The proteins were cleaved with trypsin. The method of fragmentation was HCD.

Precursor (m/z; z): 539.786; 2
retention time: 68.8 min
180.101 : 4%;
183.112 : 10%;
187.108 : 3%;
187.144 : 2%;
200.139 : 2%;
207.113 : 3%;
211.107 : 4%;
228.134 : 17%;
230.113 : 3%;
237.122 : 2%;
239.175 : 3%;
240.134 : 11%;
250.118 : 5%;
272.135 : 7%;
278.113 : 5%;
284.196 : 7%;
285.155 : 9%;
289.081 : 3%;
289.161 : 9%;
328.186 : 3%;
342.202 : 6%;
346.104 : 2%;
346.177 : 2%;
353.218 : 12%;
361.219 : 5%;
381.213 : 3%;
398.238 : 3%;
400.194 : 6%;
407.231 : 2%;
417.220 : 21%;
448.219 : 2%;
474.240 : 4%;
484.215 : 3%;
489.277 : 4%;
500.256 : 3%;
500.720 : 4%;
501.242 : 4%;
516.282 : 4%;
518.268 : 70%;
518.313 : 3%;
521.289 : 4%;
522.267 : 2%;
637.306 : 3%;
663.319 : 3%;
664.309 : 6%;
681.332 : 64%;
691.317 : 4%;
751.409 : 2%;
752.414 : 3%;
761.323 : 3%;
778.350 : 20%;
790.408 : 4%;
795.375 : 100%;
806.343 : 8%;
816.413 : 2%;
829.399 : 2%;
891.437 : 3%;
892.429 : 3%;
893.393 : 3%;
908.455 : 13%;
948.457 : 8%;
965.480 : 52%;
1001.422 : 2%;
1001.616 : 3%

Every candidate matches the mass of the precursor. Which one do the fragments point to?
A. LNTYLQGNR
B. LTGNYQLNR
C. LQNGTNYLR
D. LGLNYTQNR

Option D. b and y ion matches: 6 for A, 3 for B, 1 for C and 10 for D.

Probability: 0.99
Fragment assignments: 200.14 -> internal-LN-CO, 228.13 -> internal-LN, 230.11 -> internal-TQ, 250.12 -> internal-NY-CO, 272.14 -> y2-NH3, 278.11 -> internal-NY, 284.20 -> b3, 285.16 -> internal-GLN, 289.16 -> y2, 381.21 -> b4-NH3, 398.24 -> b4, 400.19 -> y3-NH3, 417.22 -> y3, 448.22 -> internal-GLNY, 474.24 -> y8-H2O++, 500.26 -> y4-H2O, 501.24 -> y4-NH3, 518.27 -> y4, 663.32 -> y5-H2O, 664.31 -> y5-NH3, 681.33 -> y5, 778.35 -> y6-NH3, 790.41 -> b7, 795.38 -> y6, 891.44 -> y7-NH3, 908.46 -> y7, 948.46 -> y8-NH3, 965.48 -> y8